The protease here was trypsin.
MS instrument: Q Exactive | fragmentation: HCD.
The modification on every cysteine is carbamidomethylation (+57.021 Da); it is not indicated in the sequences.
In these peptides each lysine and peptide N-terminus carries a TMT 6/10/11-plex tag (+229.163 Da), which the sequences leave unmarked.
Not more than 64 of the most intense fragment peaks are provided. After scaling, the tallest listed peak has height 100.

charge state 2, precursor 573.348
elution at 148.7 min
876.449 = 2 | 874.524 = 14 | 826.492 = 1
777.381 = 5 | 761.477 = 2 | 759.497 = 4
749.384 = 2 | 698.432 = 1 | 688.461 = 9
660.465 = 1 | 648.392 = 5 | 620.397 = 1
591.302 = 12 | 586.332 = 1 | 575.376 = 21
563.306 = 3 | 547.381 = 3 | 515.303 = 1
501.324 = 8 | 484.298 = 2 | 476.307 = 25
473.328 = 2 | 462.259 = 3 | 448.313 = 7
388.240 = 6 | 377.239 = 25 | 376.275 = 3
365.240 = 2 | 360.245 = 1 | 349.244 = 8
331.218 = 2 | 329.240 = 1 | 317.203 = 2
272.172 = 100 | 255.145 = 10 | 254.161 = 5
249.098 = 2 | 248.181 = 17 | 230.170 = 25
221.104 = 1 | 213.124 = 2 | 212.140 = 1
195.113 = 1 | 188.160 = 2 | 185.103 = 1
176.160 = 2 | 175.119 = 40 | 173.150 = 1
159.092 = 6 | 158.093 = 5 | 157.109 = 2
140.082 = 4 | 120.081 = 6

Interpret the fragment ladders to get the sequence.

At charge 2+, a precursor m/z of 573.348 gives a neutral mass of 1144.681 Da.

b series (read from the N-terminus; start 1.007, a proton):
b1 377.239: +376.232 = F with the terminal +229.16
b2 476.307: +99.068 = V
b3 575.376: +99.069 = V
b4 688.461: +113.085 = L/I
b5 759.497: +71.036 = A
b6 874.524: +115.027 = D
Remainder from the last b ion to MH+ minus water: 253.15 = a gap (could be P + R, in either order)

These singly charged ions give only part of the sequence: FVVLAD[gap 253.15]. Mass does not tell L from I, so L stands for either.

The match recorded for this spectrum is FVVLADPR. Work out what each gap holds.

PR accounts for the 253.15 gap (calc. 253.154).
Calculated mass 1144.681 Da; observed 1144.681 Da.

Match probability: 0.99
What each peak is: imm F = 120.08 | y1-H2O = 157.11 | y1-NH3 = 158.09 | y1 = 175.12 | intact tag = 230.17 | y2-H2O = 254.16 | y2-NH3 = 255.15 | y2 = 272.17 | a1 = 349.24 | b1 = 377.24 | a2 = 448.31 | b2 = 476.31 | a3 = 547.38 | b3 = 575.38 | a4 = 660.47 | b4 = 688.46 | b5 = 759.50 | b6 = 874.52